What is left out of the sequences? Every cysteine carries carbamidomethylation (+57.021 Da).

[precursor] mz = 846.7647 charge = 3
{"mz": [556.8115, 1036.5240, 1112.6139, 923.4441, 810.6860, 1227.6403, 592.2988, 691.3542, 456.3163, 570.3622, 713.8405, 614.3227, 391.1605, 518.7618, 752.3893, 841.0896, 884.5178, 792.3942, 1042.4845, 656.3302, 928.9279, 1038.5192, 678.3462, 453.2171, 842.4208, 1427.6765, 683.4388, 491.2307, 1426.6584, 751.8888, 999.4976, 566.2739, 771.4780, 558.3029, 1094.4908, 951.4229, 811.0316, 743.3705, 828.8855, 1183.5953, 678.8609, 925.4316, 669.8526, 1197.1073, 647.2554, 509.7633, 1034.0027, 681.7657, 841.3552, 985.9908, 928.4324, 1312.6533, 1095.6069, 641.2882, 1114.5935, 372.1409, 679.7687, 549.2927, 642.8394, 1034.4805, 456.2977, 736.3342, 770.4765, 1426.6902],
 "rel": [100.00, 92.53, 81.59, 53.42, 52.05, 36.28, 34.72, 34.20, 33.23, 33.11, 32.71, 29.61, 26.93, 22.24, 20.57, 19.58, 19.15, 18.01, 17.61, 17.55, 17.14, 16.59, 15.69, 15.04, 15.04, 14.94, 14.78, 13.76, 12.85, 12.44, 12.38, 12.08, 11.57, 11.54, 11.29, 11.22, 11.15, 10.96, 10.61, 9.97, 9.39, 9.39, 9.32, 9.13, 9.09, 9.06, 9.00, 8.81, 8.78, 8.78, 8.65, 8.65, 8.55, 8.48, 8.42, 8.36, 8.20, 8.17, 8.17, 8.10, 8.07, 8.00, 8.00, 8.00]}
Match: YRGNSITMIFQDPMNSLNPVLK
Chance of being right: 0.99
Also possible: -
Modifications: none; Calculated monoisotopic mass: 2537.2771 Da; Share of listed intensity explained: 68%; Bond coverage: 13 of 21; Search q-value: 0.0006; Measured neutral mass: 2537.272 Da
Ion assignments:
* 456.3163 = y4
* 570.3622 = y5 +N
* 683.4388 = y6 +L
* 770.4765 = y7 +S
* 884.5178 = y8 +N
* 1112.6139 = y10 +PM
* 556.8115 = y10++
* 1227.6403 = y11 +D
* 614.3227 = y11++
* 678.3462 = y12++ +Q
* 751.8888 = y13++ +F
* 491.2307 = b4
* 691.3542 = b6 +SI
* 792.3942 = b7 +T
* 923.4441 = b8 +M
* 1036.5240 = b9 +I
* 518.7618 = b9++
* 1183.5953 = b10 +F
* 592.2988 = b10++
* 656.3302 = b11++ +Q
* 1426.6902 = b12 +D
* 713.8405 = b12++
* 928.4324 = b16++
* 743.3705 = y13-NH3++
* 453.2171 = b8-H2O++
* 509.7633 = b9-H2O++
* 841.0896 = precursor-NH3+++
* 391.1605 = internal-FQD
* 752.3893 = y13++ 13C
* 928.9279 = b16++ 13C

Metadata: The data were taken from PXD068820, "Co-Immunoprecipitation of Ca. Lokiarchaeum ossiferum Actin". Sampled organism(s): Candidatus Lokiarchaeum ossiferum. Experimental condition: material: formaldehyde-crosslinked cell lysate; treatment: IgG beads (control); extract: immunoprecipitation, on-bead digest. Proteolytic enzyme: trypsin. The instrument in this experiment was timsTOF HT.